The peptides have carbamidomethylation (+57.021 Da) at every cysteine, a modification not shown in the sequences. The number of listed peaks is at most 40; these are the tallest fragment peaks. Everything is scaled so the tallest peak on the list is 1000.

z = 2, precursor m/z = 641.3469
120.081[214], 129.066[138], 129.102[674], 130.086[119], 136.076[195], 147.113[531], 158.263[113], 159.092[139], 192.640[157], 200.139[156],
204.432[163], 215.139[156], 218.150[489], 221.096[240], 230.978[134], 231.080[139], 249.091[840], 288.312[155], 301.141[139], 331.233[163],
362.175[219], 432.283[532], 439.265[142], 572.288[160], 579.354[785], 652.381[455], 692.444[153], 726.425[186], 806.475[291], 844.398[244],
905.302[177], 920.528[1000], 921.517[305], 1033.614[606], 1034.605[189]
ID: M[Oxidation]TLNNIFTIAK (99%)
Calculated monoisotopic mass: 1280.6799 Da; Intensity explained: 70%; Bonds covered: 9 of 10; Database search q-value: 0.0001; Precursor neutral mass: 1280.679 Da; Order taken from the database: M1-T2
Annotated peaks: 120.081 F immonium, 129.102 y1-H2O, 130.086 y1-NH3, 147.113 y1, 200.139 y2-H2O, 215.139 internal TL, 218.150 y2, 221.096 a2, 231.080 b2-H2O, 249.091 b2, 331.233 y3, 362.175 b3, 432.283 y4, 579.354 y5, 692.444 y6, 806.475 y7, 920.528 y8, 1033.614 y9

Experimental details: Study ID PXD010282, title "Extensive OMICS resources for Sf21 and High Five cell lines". The study covers Spodoptera frugiperda and Trichoplusia ni. Conditions of this sample: strain: High Five; material: cells; extract: tryptic peptides, high pH reversed-phase prefractionated; method: MaxQuant Andromeda peak list, HCD FTMS. The digest was prepared with trypsin. The software merged each recognised isotope cluster into one peak at charge 1.